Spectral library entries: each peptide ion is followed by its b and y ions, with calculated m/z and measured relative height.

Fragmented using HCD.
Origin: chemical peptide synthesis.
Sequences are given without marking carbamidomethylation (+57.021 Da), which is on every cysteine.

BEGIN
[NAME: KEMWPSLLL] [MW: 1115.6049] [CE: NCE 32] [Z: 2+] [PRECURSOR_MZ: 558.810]
MZ & abundance & label \\
872.433 & 999 & b7 \\
132.102 & 500 & y1 \\
245.186 & 350 & y2 \\
759.349 & 250 & b6 \\
575.265 & 230 & b4 \\
985.518 & 230 & b8 \\
542.355 & 100 & y5 \\
389.185 & 60 & b3 \\
258.145 & 40 & b2 \\
336.662 & 20 & b5++ \\
380.178 & 20 & b6++ \\
672.317 & 20 & b5 \\
728.434 & 20 & y6 \\
END

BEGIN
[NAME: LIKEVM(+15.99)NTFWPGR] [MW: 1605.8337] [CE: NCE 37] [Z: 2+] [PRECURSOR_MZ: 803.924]
MZ & abundance & label \\
329.193 & 999 & y3 \\
877.432 & 389 & y7 \\
175.119 & 370 & y1 \\
515.273 & 351 & y4 \\
484.313 & 278 & b4 \\
1024.467 & 278 & y8 \\
662.341 & 222 & y5 \\
1123.535 & 222 & y9 \\
690.840 & 166 & y11++ \\
763.389 & 166 & y6 \\
1252.578 & 166 & y10 \\
227.175 & 111 & b2 \\
232.140 & 111 & y2 \\
355.270 & 37 & b3 \\
1380.673 & 37 & y11 \\
END

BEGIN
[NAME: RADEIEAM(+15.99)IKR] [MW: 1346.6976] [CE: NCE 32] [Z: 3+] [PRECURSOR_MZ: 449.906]
MZ & abundance & label \\
472.215 & 999 & b4 \\
585.299 & 430 & b5 \\
714.342 & 300 & b6 \\
343.172 & 260 & b3 \\
416.298 & 220 & y3 \\
175.119 & 210 & y1 \\
634.370 & 150 & y5 \\
303.214 & 130 & y2 \\
317.689 & 90 & y5++ \\
563.333 & 90 & y4 \\
763.413 & 90 & y6 \\
785.379 & 90 & b7 \\
282.170 & 50 & y4++ \\
208.653 & 20 & y3++ \\
228.146 & 20 & b2 \\
357.674 & 20 & b6++ \\
293.153 & 10 & b5++ \\
382.210 & 10 & y6++ \\
393.193 & 10 & b7++ \\
587.300 & 10 & b10++ \\
932.414 & 10 & b8 \\
END

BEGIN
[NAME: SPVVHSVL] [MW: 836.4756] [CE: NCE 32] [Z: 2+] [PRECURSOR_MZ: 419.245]
MZ & abundance & label \\
132.102 & 999 & y1 \\
260.648 & 889 & b5++ \\
185.092 & 619 & b2 \\
520.288 & 609 & b5 \\
455.261 & 470 & y4 \\
607.320 & 360 & b6 \\
375.729 & 340 & y7++ \\
284.160 & 330 & b3 \\
554.330 & 330 & y5 \\
653.398 & 240 & y6 \\
304.164 & 210 & b6++ \\
383.229 & 150 & b4 \\
END

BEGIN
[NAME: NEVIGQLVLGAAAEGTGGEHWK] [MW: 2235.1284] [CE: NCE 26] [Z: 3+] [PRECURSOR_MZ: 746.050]
MZ & abundance & label \\
947.495 & 999 & y19++ \\
890.952 & 965 & y18++ \\
244.093 & 745 & b2 \\
343.161 & 694 & b3 \\
997.029 & 593 & y20++ \\
1270.581 & 406 & y13 \\
1383.665 & 288 & y14 \\
692.336 & 169 & y14++ \\
871.406 & 169 & y8 \\
1071.485 & 169 & y10 \\
1142.522 & 152 & y11 \\
798.412 & 135 & y16++ \\
862.442 & 119 & y17++ \\
1000.448 & 119 & y9 \\
741.870 & 68 & y15++ \\
456.245 & 51 & b4 \\
1213.560 & 51 & y12 \\
147.113 & 34 & y1 \\
641.325 & 34 & b6 \\
END

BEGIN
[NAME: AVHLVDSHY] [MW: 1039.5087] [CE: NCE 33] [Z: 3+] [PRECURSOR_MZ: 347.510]
MZ & abundance & label \\
308.172 & 999 & b3 \\
319.140 & 719 & y2 \\
406.172 & 410 & y3 \\
733.352 & 390 & y6 \\
521.199 & 380 & y4 \\
620.267 & 290 & y5 \\
435.709 & 280 & y7++ \\
182.081 & 160 & y1 \\
421.256 & 80 & b4 \\
171.113 & 40 & b2 \\
END